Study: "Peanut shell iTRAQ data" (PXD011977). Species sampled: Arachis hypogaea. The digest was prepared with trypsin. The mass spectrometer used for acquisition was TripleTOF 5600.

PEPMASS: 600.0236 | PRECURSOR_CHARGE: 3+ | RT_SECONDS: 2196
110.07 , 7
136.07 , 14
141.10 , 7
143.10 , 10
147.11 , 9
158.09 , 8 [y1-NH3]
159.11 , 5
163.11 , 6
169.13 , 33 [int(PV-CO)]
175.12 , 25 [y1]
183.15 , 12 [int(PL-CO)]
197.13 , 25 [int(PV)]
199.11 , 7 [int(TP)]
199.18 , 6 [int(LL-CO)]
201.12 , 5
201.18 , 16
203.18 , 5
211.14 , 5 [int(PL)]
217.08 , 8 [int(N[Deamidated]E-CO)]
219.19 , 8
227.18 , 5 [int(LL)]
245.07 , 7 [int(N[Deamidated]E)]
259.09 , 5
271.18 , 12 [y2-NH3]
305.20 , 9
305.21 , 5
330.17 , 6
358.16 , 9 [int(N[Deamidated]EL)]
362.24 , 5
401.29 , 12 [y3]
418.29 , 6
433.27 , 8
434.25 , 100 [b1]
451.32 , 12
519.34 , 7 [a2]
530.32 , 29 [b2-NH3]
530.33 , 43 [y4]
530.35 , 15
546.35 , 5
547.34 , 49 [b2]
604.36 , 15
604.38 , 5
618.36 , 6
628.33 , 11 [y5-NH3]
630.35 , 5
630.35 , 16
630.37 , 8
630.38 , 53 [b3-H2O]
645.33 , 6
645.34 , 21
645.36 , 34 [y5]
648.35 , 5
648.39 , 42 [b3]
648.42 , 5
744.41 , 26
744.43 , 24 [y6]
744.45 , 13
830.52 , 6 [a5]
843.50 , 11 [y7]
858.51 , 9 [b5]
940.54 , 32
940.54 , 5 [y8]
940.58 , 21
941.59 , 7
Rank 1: [iTRAQ8plex]-Q[Deamidated]ITPLPVVN[Deamidated]ELLR
Confidence: near certain, 98%
Precursor error: -3.6 ppm
Matched intensity: 63%
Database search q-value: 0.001
Observed mass: 1797.049 Da
Residues whose order the peaks leave open: P4-L5